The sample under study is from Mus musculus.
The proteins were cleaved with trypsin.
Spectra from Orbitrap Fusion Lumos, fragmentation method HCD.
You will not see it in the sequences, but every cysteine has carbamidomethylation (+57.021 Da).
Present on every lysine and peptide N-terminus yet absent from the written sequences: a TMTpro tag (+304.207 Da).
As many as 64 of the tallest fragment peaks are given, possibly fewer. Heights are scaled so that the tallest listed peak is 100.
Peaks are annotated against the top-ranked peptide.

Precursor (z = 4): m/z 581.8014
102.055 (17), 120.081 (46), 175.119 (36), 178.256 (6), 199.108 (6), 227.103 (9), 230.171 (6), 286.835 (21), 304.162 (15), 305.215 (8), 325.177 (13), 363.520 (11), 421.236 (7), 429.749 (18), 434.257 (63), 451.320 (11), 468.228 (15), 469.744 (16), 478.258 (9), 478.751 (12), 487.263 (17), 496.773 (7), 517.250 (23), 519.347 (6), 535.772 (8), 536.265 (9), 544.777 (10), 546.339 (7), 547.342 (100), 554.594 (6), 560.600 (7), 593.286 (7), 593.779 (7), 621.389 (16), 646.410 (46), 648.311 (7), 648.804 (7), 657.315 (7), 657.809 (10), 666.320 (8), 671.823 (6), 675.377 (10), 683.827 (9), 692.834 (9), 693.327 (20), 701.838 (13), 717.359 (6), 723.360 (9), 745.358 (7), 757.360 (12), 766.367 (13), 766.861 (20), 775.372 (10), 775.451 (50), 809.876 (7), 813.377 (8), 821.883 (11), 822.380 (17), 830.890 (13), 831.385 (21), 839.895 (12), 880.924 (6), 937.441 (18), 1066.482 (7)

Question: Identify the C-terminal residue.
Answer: Arginine, R.

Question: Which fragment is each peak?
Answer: 175.119 y1; 304.162 y2; 429.749 y6(2+); 286.835 y6(3+); 487.263 y7(2+); 325.177 y7(3+); 544.777 y8(2+); 363.520 y8(3+); 666.320 y10(2+); 701.838 y11(2+); 468.228 y11(3+); 775.372 y12(2+); 517.250 y12(3+); 839.895 y13(2+); 593.286 y14(3+); 434.257 b1; 547.342 b2; 646.410 b3; 775.451 b4; 717.359 b15(3+); 421.236 y6-17(2+); 478.258 y7-18(2+); 478.751 y7-17(2+); 535.772 y8-18(2+); 536.265 y8-17(2+); 593.779 y9-17(2+); 657.315 y10-18(2+); 657.809 y10-17(2+); 692.834 y11-18(2+); 693.327 y11-17(2+); 766.367 y12-18(2+); 766.861 y12-17(2+); 830.890 y13-18(2+); 831.385 y13-17(2+); 519.347 a2; 102.055 imm E; 120.081 imm F; 305.215 cleaved tag

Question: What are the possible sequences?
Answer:
1) ELVEFAQDDDRLREER (99%)

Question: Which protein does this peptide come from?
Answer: Clathrin interactor 1 (Clint1, Q99KN9), residues 142 to 157.

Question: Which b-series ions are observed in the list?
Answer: b1, b2, b3, b4 and b15.